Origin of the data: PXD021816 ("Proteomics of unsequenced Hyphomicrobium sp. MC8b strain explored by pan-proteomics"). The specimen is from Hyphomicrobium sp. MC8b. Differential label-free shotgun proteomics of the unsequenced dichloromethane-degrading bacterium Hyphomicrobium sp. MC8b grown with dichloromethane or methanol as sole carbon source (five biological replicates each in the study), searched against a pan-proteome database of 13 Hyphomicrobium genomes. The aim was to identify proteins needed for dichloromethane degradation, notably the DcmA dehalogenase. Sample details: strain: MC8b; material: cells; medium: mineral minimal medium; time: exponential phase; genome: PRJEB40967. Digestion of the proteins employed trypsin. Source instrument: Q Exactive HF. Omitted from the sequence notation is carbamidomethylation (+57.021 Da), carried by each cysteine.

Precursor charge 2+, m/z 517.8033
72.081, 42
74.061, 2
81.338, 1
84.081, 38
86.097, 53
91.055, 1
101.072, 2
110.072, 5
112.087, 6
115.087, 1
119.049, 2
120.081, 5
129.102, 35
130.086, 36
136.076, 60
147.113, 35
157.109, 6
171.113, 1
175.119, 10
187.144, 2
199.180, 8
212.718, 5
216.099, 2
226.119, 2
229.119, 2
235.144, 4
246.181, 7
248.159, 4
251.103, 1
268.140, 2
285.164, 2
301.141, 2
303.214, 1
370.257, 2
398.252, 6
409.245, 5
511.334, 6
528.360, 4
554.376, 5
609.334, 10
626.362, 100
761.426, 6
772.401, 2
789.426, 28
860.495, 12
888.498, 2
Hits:
1. RQLLDYVK [very strong]
PTMs: none; Elemental formula: C47H79N13O13; Monoisotopic mass: 1033.5920 Da; Precursor mass error: +0.0 ppm; Measured neutral mass: 1033.592 Da; Order taken from the database: R1-Q2
Fragment assignments:
72.081, 42 "imm(V)"
74.061, 2 "none"
81.338, 1 "none"
84.081, 38 "imm(K-17)"
86.097, 53 "imm(L/I)"
91.055, 1 "none"
101.072, 2 "imm(Q)"
110.072, 5 "none"
112.087, 6 "imm(R-17)"
115.087, 1 "none"
119.049, 2 "none"
120.081, 5 "none"
129.102, 35 "y1-18"
130.086, 36 "y1-17"
136.076, 60 "imm(Y)"
147.113, 35 "y1"
157.109, 6 "none"
171.113, 1 "none"
175.119, 10 "none"
187.144, 2 "none"
199.180, 8 "none"
212.718, 5 "none"
216.099, 2 "none"
226.119, 2 "none"
229.119, 2 "internal LD"
235.144, 4 "none"
246.181, 7 "y2"
248.159, 4 "none"
251.103, 1 "none"
268.140, 2 "b2-17"
285.164, 2 "b2"
301.141, 2 "none"
303.214, 1 "none"
370.257, 2 "a3"
398.252, 6 "b3"
409.245, 5 "y3"
511.334, 6 "b4"
528.360, 4 "none"
554.376, 5 "none"
609.334, 10 "b5-17"
626.362, 100 "b5"
761.426, 6 "a6"
772.401, 2 "b6-17"
789.426, 28 "b6"
860.495, 12 "y7-18"
888.498, 2 "b7"